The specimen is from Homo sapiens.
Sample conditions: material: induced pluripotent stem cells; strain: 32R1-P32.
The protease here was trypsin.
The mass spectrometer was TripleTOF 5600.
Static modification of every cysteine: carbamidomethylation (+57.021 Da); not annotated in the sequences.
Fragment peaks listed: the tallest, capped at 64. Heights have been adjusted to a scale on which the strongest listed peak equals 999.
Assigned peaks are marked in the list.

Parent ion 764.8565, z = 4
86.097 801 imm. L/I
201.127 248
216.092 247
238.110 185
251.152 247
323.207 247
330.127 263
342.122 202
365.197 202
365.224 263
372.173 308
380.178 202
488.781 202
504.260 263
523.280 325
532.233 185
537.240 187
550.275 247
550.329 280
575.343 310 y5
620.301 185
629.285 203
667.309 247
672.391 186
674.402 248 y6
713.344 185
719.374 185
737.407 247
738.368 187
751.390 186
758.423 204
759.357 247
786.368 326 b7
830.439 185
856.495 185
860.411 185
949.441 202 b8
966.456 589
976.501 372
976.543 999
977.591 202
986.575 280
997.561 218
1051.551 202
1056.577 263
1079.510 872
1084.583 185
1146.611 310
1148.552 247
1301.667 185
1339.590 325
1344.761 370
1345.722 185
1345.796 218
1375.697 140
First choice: YPDEAPLYEIFSQENLEDNDVSDILK - 60%